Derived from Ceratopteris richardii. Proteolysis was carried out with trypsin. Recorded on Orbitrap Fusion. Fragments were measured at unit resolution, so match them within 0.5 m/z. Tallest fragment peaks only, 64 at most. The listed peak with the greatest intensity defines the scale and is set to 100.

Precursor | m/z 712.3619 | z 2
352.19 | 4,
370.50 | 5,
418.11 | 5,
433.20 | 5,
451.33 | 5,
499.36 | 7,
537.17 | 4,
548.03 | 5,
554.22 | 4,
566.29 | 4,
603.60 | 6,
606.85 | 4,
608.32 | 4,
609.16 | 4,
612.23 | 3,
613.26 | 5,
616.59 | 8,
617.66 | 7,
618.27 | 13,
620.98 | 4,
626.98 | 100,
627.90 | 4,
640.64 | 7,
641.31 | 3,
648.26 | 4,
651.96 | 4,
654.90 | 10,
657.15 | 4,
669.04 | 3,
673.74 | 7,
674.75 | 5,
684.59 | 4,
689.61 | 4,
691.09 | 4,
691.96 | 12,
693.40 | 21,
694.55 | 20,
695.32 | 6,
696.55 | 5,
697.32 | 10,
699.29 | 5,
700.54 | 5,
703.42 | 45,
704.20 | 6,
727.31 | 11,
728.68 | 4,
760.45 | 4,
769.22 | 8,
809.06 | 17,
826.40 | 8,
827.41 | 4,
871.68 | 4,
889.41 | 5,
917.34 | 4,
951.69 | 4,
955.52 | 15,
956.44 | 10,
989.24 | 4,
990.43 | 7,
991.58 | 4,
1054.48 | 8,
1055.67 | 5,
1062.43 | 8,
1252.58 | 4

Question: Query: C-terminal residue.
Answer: Lysine (K)

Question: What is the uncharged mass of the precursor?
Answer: 1422.709 Da, where the mass equals 2 times (m/z − 1.00728).

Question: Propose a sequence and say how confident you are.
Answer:
1. GNPTVEVDLHTNK (99%)

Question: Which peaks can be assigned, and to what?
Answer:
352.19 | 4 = b4-H2O,
370.50 | 5 = ?,
418.11 | 5 = ?,
433.20 | 5 = ?,
451.33 | 5 = b5-H2O,
499.36 | 7 = y4,
537.17 | 4 = ?,
548.03 | 5 = ?,
554.22 | 4 = ?,
566.29 | 4 = ?,
603.60 | 6 = ?,
606.85 | 4 = ?,
608.32 | 4 = ?,
609.16 | 4 = ?,
612.23 | 3 = y5,
613.26 | 5 = ?,
616.59 | 8 = ?,
617.66 | 7 = ?,
618.27 | 13 = y11-H2O^2 or y11-NH3^2,
620.98 | 4 = ?,
626.98 | 100 = y11^2,
627.90 | 4 = ?,
640.64 | 7 = ?,
641.31 | 3 = ?,
648.26 | 4 = ?,
651.96 | 4 = ?,
654.90 | 10 = ?,
657.15 | 4 = ?,
669.04 | 3 = ?,
673.74 | 7 = ?,
674.75 | 5 = ?,
684.59 | 4 = ?,
689.61 | 4 = ?,
691.09 | 4 = ?,
691.96 | 12 = ?,
693.40 | 21 = ?,
694.55 | 20 = ?,
695.32 | 6 = ?,
696.55 | 5 = ?,
697.32 | 10 = b7,
699.29 | 5 = ?,
700.54 | 5 = ?,
703.42 | 45 = precursor-H2O^2,
704.20 | 6 = ?,
727.31 | 11 = y6,
728.68 | 4 = ?,
760.45 | 4 = ?,
769.22 | 8 = ?,
809.06 | 17 = ?,
826.40 | 8 = y7,
827.41 | 4 = y7+i,
871.68 | 4 = ?,
889.41 | 5 = ?,
917.34 | 4 = ?,
951.69 | 4 = ?,
955.52 | 15 = y8,
956.44 | 10 = y8+i,
989.24 | 4 = ?,
990.43 | 7 = ?,
991.58 | 4 = ?,
1054.48 | 8 = y9,
1055.67 | 5 = y9+i,
1062.43 | 8 = b10,
1252.58 | 4 = y11